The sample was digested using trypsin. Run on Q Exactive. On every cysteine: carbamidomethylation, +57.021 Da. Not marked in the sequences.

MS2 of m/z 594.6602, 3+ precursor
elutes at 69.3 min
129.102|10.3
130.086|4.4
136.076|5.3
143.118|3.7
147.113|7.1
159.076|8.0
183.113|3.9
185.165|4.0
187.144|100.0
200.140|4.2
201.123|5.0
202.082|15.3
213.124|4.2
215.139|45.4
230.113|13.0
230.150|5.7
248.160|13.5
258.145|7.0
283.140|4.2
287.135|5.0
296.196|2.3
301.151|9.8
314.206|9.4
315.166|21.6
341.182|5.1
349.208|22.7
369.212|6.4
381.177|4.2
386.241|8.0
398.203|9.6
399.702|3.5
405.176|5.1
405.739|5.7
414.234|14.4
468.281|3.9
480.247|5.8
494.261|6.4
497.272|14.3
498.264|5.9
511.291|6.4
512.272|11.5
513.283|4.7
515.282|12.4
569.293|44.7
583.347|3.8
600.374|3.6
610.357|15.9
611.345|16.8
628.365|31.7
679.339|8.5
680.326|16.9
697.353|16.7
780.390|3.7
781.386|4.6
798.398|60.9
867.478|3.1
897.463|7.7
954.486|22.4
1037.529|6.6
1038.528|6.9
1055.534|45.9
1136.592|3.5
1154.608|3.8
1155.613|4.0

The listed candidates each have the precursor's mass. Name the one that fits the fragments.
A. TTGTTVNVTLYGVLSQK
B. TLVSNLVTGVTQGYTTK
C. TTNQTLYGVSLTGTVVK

B fits best. Matched b and y ion counts: 2 for A, 16 for B and 1 for C.

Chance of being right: 0.99
Annotated peaks: y(1)-H2O (129.102) | y(1)-NH3 (130.086) | imm(Y) (136.076) | y(1) (147.113) | int TG (159.076) | int VT-H2O (183.113) | a(2) (187.144) | int VT (201.123) | int SN (202.082) | b(2) (215.139) | int TQ (230.113) | y(2)-H2O (230.150) | y(2) (248.160) | int VTG (258.145) | int VSN-H2O (283.140) | int TQG (287.135) | b(3)-H2O (296.196) | int VSN (301.151) | b(3) (314.206) | int SNL (315.166) | y(3) (349.208) | y(7)(2+) (399.702) | int LVSN (414.234) | y(4)-H2O (494.261) | b(5)-H2O (497.272) | y(4) (512.272) | y(4) 13C (513.283) | b(5) (515.282) | y(5) (569.293) | a(6) (600.374) | b(6)-H2O (610.357) | b(6)-NH3 (611.345) | b(6) (628.365) | y(6)-H2O (679.339) | y(6)-NH3 (680.326) | y(6) (697.353) | y(7)-H2O (780.390) | y(7) (798.398) | y(8) (897.463) | y(9) (954.486) | y(10)-H2O (1037.529) | y(10)-H2O 13C (1038.528) | y(10) (1055.534) | y(11)-H2O (1136.592) | y(11) (1154.608) | y(11) 13C (1155.613)